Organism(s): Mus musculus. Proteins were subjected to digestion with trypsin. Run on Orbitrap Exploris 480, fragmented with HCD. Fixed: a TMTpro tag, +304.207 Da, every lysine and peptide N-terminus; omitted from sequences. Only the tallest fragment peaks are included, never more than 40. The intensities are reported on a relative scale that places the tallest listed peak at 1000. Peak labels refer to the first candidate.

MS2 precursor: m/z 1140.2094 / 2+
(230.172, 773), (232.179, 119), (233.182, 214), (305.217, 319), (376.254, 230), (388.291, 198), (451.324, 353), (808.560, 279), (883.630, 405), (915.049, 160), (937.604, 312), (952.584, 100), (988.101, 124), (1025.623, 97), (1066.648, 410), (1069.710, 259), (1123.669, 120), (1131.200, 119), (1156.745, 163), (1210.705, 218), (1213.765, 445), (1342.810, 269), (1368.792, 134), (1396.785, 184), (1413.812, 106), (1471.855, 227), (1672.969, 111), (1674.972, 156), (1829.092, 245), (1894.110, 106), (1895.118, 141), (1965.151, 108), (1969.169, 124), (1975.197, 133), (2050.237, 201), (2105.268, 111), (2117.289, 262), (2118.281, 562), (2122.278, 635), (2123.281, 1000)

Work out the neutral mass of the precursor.
2278.404 Da [(m/z − 1.00728) × 2].

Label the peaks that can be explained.
cleaved tag 305.217
b1 376.254
y1 451.324
b2 808.560
y2 883.630
b8++ 915.049
b3 937.604
y8++ 952.584
b4 1066.648
y3 1069.710
b5 1123.669
parent-H2O++ 1131.200
y4 1156.745
b6 1210.705
y5 1213.765
y6 1342.810
a7 1368.792
b7 1396.785
y7 1471.855
b8 1829.092

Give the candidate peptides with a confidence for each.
{"AKEEGSWKK": "99%"}

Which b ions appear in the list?
b1, b2, b3, b4, b5, b6, b7 and b8.

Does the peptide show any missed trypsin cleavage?
2 in total, after K2 and K8.

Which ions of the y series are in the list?
y1, y2, y3, y4, y5, y6, y7 and y8.

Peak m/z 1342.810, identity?
Ion: y6. m/z: 1342.810. Corresponds to the last 6 residues (EGSWKK), charge 1+.